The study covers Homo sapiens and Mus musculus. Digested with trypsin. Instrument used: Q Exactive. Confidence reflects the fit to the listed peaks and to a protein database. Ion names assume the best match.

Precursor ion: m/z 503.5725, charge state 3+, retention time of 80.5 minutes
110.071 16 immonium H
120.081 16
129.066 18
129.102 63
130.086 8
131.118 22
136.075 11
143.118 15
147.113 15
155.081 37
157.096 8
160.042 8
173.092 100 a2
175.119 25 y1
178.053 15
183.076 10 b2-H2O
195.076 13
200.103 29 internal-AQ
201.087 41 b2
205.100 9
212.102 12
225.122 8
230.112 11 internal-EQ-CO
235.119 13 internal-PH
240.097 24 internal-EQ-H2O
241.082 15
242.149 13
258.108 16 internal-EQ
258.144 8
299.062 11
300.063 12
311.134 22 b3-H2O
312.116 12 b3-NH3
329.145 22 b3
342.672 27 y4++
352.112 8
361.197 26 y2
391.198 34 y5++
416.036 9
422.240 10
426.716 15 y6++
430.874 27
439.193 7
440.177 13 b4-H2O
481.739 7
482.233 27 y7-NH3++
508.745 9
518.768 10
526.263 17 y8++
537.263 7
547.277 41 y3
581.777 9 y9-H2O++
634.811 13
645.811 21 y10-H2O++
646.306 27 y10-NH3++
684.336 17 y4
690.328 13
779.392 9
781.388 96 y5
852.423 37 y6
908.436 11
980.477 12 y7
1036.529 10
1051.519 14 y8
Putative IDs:
* AEQEAQAPHWWR | very strong
Modifications: none | Elemental formula: C68H93N21O19 | Mass error: +0.0 ppm | Explained intensity: 61% | Bond coverage: 10 of 11 | Organism: Homo sapiens | Observed mass: 1507.696 Da